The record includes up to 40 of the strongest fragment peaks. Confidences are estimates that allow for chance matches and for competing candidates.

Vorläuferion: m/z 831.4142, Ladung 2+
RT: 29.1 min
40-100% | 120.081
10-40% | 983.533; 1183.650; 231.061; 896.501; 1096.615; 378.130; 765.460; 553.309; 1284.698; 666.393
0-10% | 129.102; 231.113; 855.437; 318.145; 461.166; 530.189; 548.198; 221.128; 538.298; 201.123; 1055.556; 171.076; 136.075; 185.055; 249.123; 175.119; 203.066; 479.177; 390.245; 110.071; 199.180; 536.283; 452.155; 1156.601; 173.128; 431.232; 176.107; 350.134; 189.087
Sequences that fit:
1. DDFTSLSMVLYSRK (prob. 0.99)
Formula: C73H116N18O24S; Calculated monoisotopic mass: 1660.8131 Da; Precursor error: +0.5 ppm; Intensity explained: 87%; Protein: Vitamin D-binding protein (GC, F6T0P6); Protein positions: 52-65; Organism: Equus caballus; Neutral mass: 1660.814 Da
Fragment matches: 120.081 Imm-F; 983.533 y8; 1183.650 y10; 231.061 b2; 896.501 y7; 1096.615 y9; 378.130 b3; 765.460 y6; 553.309 y4; 1284.698 y11; 666.393 y5; 129.102 y1-H2O; 231.113 int. FT-H2O; 318.145 int. SMV; 461.166 b4-H2O; 548.198 b5-H2O; 221.128 int. FT-CO; 201.123 int. SL; 171.076 int. TS-H2O; 136.075 Imm-Y; 249.123 int. FT; 203.066 a2; 479.177 b4; 390.245 y3; 536.283 y4-NH3; 173.128 int. SL-CO; 431.232 int. LSMV; 350.134 a3; 189.087 int. TS

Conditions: Sample: Equus caballus. The sample: material: synovial fluid; extract: ProteoMiner depleted. The digest was prepared with trypsin. The data come from Q Exactive.